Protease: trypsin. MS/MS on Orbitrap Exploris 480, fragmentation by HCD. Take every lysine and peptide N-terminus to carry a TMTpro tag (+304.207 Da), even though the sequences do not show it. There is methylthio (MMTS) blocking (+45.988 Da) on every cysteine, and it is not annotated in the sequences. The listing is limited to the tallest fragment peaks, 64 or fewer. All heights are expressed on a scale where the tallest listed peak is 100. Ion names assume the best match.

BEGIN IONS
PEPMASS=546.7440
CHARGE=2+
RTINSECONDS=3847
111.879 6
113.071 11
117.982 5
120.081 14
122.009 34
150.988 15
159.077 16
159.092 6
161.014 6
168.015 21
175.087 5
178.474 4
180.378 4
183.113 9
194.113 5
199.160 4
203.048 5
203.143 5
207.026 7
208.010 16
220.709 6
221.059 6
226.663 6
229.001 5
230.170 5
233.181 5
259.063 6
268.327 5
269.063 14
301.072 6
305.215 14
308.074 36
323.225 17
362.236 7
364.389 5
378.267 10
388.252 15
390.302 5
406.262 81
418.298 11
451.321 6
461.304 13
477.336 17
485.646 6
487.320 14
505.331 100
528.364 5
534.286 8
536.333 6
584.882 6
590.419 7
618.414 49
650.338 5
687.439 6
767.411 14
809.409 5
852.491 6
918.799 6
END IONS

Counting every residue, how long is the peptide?
A total of 7 residues.

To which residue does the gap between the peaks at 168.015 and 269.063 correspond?
Spacing 101.048 -> threonine (T), residue mass 101.048.

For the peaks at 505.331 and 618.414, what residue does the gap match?
A gap of 113.083 fits leucine or isoleucine (L/I), residue mass 113.084.

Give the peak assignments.
168.015 = y1 | 269.063 = y2 | 406.262 = b1 | 505.331 = b2 | 618.414 = b3 | 767.411 = b4 | 308.074 = y3-H2O | 487.320 = b2-H2O | 378.267 = a1 | 477.336 = a2 | 590.419 = a3 | 159.077 = internal GT | 207.026 = internal CG | 305.215 = cleaved tag

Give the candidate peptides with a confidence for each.
TVLCGTC (99%)

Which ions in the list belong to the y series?
y1 and y2.

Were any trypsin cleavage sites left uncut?
No, none.

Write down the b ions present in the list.
b1, b2, b3 and b4.

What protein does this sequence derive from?
Prelamin-A/C (LMNA, P02545), residues 585 to 591.